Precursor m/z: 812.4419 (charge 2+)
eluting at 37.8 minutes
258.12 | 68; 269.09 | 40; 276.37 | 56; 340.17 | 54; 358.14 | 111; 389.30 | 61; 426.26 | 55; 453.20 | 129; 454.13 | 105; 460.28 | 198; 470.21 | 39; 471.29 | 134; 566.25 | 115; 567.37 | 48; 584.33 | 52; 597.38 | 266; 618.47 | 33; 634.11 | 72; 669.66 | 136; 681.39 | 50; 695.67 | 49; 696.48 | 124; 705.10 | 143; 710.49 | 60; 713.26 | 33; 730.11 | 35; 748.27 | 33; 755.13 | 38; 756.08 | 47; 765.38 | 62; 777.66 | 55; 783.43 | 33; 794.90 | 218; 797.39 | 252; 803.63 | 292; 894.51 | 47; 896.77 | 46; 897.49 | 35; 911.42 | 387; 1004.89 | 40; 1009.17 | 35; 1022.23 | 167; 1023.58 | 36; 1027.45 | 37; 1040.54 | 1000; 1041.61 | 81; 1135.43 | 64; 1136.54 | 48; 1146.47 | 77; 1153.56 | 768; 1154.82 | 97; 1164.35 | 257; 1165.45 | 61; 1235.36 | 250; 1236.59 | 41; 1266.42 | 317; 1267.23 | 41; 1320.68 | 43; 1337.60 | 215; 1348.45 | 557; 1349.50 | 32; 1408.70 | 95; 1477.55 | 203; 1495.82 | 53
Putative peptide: NTAALIENSLHAIEK
Confidence: 99%
Chemical formula: C70H118N20O24 | Backbone bonds with an ion: 13 of 14 | Protein match: Methyl-accepting chemotaxis protein PctB (pctB, A0A136WFJ3) | Species: Anaerotignum neopropionicum | Neutral mass: 1622.869 Da
Assignments: y2-H2O+ at 258.12; b3-H2O+ at 269.09; b4-H2O+ at 340.17; b4+ at 358.14; y3+ at 389.30; b5-H2O+ at 453.20; y4+ at 460.28; b5+ at 471.29; b6-H2O+ at 566.25; b6+ at 584.33; y5+ at 597.38; y12++ at 669.66; y13++ at 705.10; y6+ at 710.49; b7+ at 713.26; y7+ at 797.39; parent-H2O++ at 803.63; y8-NH3+ at 894.51; b9-NH3+ at 897.49; y8+ at 911.42; y9-NH3+ at 1023.58; b10+ at 1027.45; y9+ at 1040.54; y9+ M+1 at 1041.61; y10-H2O+ at 1135.43; b11-H2O+ at 1146.47; y10+ at 1153.56; b11+ at 1164.35; b11+ M+1 at 1165.45; b12+ at 1235.36; y11+ at 1266.42; y11+ M+1 at 1267.23; y12+ at 1337.60; b13+ at 1348.45; b13+ M+1 at 1349.50; y13+ at 1408.70; b14+ at 1477.55

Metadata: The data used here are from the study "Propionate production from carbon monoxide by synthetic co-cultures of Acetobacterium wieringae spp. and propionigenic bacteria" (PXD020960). The study's record names Acetobacterium wieringae and Anaerotignum neopropionicum DSM 3847. Experimental condition: strain: Acetobacterium wieringae strain JM + Anaerotignum neopropionicum DSM 3847; material: cell pellet; treatment: carbon monoxide with 20 mM acetate; medium: basal medium with 1 mM formate, 0.1 g/L yeast extract, 20 mM acetate, CO/N2/CO2 (50:30:20) headspace; time: day 4; extract: SDS lysate, in-gel trypsin digest; fraction: gel slice 1. Proteolysis: trypsin. Run on LTQ Orbitrap, fragmented with CID. Fragment masses are of low resolution, good to about 0.5 m/z.